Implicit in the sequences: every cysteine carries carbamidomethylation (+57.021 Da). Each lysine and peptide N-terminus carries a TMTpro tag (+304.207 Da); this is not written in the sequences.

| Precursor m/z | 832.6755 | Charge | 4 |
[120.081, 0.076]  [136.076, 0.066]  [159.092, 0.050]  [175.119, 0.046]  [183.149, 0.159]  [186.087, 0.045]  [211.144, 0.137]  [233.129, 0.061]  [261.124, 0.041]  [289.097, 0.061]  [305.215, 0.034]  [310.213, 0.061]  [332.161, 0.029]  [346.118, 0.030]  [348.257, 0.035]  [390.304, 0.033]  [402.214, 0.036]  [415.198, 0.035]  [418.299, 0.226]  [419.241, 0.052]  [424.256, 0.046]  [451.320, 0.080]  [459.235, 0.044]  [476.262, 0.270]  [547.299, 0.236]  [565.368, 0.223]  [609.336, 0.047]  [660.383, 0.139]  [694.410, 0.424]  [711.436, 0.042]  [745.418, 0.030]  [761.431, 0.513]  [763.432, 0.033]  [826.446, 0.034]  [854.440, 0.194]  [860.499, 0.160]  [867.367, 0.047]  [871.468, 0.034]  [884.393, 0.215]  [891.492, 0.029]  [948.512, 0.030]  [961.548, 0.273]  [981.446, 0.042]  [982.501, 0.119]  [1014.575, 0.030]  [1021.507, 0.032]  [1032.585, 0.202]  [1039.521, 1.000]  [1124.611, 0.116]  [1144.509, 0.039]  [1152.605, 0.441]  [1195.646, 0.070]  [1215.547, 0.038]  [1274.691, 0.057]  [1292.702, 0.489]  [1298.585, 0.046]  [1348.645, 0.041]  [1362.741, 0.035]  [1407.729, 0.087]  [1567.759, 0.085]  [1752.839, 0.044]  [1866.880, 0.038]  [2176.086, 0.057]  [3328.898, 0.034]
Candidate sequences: {"IFECQGLPIVNGQCDPYATVTLAGPFR": 0.99}
Mods: only the fixed ones; Chemical formula: C143[13C]7H232N36[15N]2O43S2; Calculated mass: 3326.6752 Da; Precursor error: -0.7 ppm; Bond coverage: 23 of 26; Protein: Ras GTPase-activating protein 3 (Rasa3, Q9QYJ2); Location: 151-177; Taxon: Rattus norvegicus; Measured neutral mass: 3326.673 Da
Fragment annotation: b6 (1039.521), y7 (761.431), y12 (1292.702), b7 (1152.605), b3 (694.410), y9 (961.548), y4 (476.262), y5 (547.299), b1 (418.299), b2 (565.368), y10 (1032.585), b4 (854.440), y8 (860.499), int LP-CO (183.149), y6 (660.383), int LP (211.144), b5 (982.501), a7 (1124.611), y13 (1407.729), y14 (1567.759), immonium F (120.081), y11 (1195.646), immonium Y (136.076), int PY-CO (233.129), int PIV (310.213), int CQ (289.097), y12-H2O (1274.691), y20 (2176.086), y3 (419.241), int PIVNGQ (609.336), y1 (175.119), int PIVN (424.256), int QG (186.087), y16 (1752.839), y4-NH3 (459.235), int PY (261.124), y17 (1866.880), y3-NH3 (402.214), b9 (1362.741), a4 (826.446), cleaved tag (305.215), a1 (390.304), b6-H2O (1021.507), int CQG (346.118), y10-H2O (1014.575), int PYA (332.161)

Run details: Origin (species): Rattus norvegicus. Sample details: material: hippocampus; time: young adult (8 weeks old at start); tmt mix: ethanol gavage and water gavage rats; fraction: 10. Digestion enzyme: trypsin. Instrument: Q Exactive HF.